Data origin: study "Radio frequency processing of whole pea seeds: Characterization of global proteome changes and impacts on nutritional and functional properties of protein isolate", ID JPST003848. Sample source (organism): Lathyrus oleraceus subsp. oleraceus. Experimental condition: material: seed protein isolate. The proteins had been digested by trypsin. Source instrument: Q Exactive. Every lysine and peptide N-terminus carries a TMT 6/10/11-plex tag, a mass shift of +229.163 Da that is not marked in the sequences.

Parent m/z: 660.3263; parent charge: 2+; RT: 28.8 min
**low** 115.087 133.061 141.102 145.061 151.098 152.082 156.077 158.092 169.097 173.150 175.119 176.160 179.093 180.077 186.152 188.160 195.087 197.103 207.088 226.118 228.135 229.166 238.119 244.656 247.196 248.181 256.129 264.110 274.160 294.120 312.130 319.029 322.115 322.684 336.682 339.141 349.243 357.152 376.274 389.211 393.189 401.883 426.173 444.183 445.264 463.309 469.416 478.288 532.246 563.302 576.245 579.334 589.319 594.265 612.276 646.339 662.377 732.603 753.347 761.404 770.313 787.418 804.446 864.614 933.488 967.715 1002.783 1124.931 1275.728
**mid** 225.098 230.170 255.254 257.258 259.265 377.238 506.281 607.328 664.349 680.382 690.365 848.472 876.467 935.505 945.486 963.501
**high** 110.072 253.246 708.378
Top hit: FETTPASHSGG, probability 99%
Calculated monoisotopic mass: 1318.6356 Da; Precursor mass error: +1.8 ppm; Bond coverage: 7 of 10; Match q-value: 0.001; Protein match: Adenylyl cyclase-associated protein (KIW84_074285, A0A9D5A099); Location: 460-470
Peaks accounted for: {"y2": 133.061, "y4": 357.152, "y5": 444.183, "y7": 612.276, "b1": 377.238, "b2": 506.281, "b3": 607.328, "b4": 708.378, "b6": 876.467, "b7": 963.501, "y4-H2O": 339.141, "y5-H2O": 426.173, "y7-H2O": 594.265, "b3-H2O": 589.319, "b4-H2O": 690.365, "b5-H2O": 787.418, "b7-H2O": 945.486, "a1": 349.243, "a2": 478.288, "a3": 579.334, "a4": 680.382, "a6": 848.472, "a7": 935.505, "int. PA-CO": 141.102, "int. SG": 145.061, "int. PA": 169.097, "int. SH-CO": 197.103, "int. SH-H2O": 207.088, "int. SH": 225.098, "int. PAS-H2O": 238.119, "int. PAS": 256.129, "int. SHS-H2O": 294.120, "int. SHS": 312.130, "int. PASH": 393.189, "Imm-H": 110.072, "whole tag": 230.170}